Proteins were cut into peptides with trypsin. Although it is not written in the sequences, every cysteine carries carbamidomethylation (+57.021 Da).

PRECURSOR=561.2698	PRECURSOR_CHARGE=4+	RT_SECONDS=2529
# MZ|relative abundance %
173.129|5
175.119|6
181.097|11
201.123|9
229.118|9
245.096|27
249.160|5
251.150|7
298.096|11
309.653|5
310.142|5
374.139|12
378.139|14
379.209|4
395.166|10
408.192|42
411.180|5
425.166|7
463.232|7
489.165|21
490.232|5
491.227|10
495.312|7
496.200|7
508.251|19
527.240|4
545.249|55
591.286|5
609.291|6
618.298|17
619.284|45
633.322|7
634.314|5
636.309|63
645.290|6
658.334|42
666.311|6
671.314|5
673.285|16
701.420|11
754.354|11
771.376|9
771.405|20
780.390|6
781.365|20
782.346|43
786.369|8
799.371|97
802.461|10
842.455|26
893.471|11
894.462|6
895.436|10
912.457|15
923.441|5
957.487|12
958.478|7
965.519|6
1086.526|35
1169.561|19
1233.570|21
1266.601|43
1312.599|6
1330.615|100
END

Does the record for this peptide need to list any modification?
Yes, oxidation on M9.

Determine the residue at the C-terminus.
That is lysine (K).

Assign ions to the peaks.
[(245.096, "internal PM[+15.9949]"), (251.150, "internal HL"), (298.096, "internal HC"), (309.653, "b5-18^2"), (310.142, "b5-17^2"), (374.139, "internal PM[+15.9949]E"), (378.139, "b3-17"), (379.209, "internal HLQ"), (395.166, "b3"), (408.192, "y3"), (411.180, "internal IHC"), (489.165, "internal PM[+15.9949]ED"), (491.227, "b4-17"), (508.251, "b4"), (527.240, "y4-18"), (545.249, "y4"), (618.298, "b5-18"), (619.284, "b5-17"), (636.309, "b5"), (658.334, "y5"), (673.285, "internal PM[+15.9949]EDAI"), (771.376, "a6"), (781.365, "b6-18"), (782.346, "b6-17"), (799.371, "b6"), (842.455, "y7"), (895.436, "b7-17"), (912.457, "b7"), (957.487, "y8"), (1086.526, "y9"), (1169.561, "y10-64"), (1233.570, "y10"), (1312.599, "y11-18"), (1330.615, "y11")]

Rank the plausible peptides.
QEHLQYLPM[+15.9949]EDAIIHCTK - firm

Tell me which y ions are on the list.
y3, y4, y5, y7, y8, y9, y10 and y11.

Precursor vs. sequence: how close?
Referenced to the computed m/z of 561.2712, the error is -2.6 ppm.

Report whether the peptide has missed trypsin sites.
Count: 0.

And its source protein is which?
Phosphoketolase (SMACR_06396, A0A8S8ZI62), residues 606 to 623.